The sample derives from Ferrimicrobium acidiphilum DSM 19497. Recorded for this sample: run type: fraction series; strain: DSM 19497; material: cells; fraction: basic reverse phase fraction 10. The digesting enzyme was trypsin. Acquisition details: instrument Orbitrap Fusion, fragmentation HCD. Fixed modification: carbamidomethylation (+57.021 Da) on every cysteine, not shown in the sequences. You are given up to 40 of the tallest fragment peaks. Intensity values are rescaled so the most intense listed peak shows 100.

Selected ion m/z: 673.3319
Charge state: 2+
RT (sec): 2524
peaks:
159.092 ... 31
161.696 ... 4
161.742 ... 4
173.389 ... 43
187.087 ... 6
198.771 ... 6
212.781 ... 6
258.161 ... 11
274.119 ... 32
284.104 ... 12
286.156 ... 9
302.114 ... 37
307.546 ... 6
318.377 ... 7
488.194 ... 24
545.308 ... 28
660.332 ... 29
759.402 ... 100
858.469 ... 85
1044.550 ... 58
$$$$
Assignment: DWWVVDAQ(deam)GLR 90%
PTMs: deamidation on Q8 | Bonds covered: 5 of 10 | Organism: Ferrimicrobium acidiphilum | Observed mass: 1344.649 Da | Stretches of unproven order: D1-W2, A7-R11
Labelled peaks: {"y5": 545.308, "y6": 660.332, "y7": 759.402, "y8": 858.469, "y9": 1044.550, "b2": 302.114, "b3": 488.194, "b2-18": 284.104, "a2": 274.119, "internal WV-28": 258.161, "internal WV": 286.156, "imm. W": 159.092}